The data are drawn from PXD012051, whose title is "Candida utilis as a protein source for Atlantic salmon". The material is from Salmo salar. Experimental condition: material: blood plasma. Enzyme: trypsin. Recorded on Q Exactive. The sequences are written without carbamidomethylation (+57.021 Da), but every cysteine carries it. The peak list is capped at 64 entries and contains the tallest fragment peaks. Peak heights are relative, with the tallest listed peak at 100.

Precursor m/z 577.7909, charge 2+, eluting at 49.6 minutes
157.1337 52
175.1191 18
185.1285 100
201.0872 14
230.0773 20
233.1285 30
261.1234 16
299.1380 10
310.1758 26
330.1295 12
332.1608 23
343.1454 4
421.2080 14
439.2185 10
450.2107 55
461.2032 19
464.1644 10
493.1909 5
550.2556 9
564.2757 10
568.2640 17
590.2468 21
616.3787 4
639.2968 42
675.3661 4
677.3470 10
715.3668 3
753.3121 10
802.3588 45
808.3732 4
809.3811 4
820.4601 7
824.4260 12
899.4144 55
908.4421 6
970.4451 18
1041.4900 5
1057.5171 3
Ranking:
1. LAAPYAEEYK [firm]
Modifications: none
Molecular formula: C54H79N11O17
Share of listed intensity explained: 82%
Observed mass: 1153.567 Da
Order not fixed by the main ion series: Y9-K10
What each peak is:
  310.1758 y2
  439.2185 y3
  568.2640 y4
  639.2968 y5
  802.3588 y6
  899.4144 y7
  450.2107 y7++
  970.4451 y8
  1041.4900 y9
  185.1285 b2
  421.2080 y3-H2O
  550.2556 y4-H2O
  157.1337 a2
  201.0872 int. AE
  233.1285 int. PY-CO
  261.1234 int. PY
  330.1295 int. AEE
  332.1608 int. APY
  461.2032 int. PYAE
  493.1909 int. YAEE
  590.2468 int. PYAEE
  753.3121 int. PYAEEY